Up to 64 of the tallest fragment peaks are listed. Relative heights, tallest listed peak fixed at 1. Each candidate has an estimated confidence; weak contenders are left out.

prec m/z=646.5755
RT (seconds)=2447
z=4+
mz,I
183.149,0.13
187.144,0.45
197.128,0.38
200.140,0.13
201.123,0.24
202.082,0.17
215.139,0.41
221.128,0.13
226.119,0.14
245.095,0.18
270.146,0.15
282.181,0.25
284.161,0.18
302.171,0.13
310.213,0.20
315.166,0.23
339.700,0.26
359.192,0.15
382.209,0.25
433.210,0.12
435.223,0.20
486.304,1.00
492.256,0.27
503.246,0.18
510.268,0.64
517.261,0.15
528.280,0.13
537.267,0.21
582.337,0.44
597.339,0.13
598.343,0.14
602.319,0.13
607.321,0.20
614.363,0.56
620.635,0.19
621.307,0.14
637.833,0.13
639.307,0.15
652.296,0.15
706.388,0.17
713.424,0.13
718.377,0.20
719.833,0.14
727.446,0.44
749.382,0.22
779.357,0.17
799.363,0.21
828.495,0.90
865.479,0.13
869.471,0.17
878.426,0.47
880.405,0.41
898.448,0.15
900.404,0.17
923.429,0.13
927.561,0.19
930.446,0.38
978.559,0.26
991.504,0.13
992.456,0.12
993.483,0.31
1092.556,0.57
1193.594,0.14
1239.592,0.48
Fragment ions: 382.209 (b4-H2O) | 510.268 (b5-H2O) | 528.280 (b5) | 537.267 (y4) | 607.321 (b6-H2O) | 620.635 (y15^3+) | 621.307 (internal PM(ox)TFK) | 652.296 (y5) | 706.388 (b7-H2O) | 799.363 (y6) | 898.448 (y15-CH4SO^2+) | 900.404 (y7) | 930.446 (y15^2+) | 1239.592 (y10)
Shortlist:
1. EAAKQPVPM(ox)TFKPEITFDDFQK [high]
Mods: oxidation on M9
Calculated mass: 2582.2727 Da
Share of listed intensity explained: 21%
Backbone bonds with an ion: 7 of 21
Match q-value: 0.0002
Protein's organism: Chlorobaculum tepidum
Observed mass: 2582.273 Da
Stretches of unproven order: E1-Q5, P6-V7, P8-K12, P13-I15, D19-K22

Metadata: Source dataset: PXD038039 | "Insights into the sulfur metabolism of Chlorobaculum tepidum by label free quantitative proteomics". The sample was sourced from Chlorobaculum tepidum TLS. Sample conditions: material: extracellular sulfur globules; time: 40 hours post incubation. The proteins were cleaved with trypsin. MS2 fragmentation method: HCD.